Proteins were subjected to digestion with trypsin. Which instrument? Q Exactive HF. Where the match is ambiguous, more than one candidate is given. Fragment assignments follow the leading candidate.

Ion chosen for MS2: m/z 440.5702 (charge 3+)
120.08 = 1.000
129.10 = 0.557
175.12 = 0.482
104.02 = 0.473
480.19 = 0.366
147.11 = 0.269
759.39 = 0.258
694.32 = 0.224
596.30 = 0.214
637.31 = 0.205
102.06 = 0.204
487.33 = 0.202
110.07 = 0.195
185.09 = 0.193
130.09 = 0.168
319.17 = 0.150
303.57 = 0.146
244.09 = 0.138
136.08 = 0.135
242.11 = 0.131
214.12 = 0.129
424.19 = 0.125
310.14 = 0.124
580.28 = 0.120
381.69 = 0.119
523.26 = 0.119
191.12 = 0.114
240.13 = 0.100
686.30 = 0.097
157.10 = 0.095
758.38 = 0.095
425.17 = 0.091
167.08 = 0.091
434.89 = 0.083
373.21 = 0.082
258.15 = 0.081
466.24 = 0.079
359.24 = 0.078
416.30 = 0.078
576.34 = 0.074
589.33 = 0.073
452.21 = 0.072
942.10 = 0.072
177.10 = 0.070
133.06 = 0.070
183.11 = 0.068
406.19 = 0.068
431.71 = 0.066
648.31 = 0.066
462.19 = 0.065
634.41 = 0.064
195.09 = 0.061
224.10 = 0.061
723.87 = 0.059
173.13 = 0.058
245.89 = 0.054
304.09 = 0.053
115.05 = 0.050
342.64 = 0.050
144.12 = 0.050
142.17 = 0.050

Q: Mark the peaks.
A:
ion	m/z
imm F	120.08
y1-H2O	129.10
y1	147.11
y10 2+	596.30
imm E	102.06
y4	487.33
y1-NH3	130.09
b6	686.30
b3 2+	157.10
p-NH3 3+	434.89
y3	416.30
y5	634.41

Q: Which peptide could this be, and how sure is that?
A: KPSDEEFALRK
Certainty: almost certain
Likely interfering peptide: HGGGGGGFGGGGFGSR, charge 3, m/z 440.87; its peaks: y1 175.12, b2 195.09, y3 319.17, y4 466.24, b7 480.19, y5 523.26, y6 580.28, y8 694.32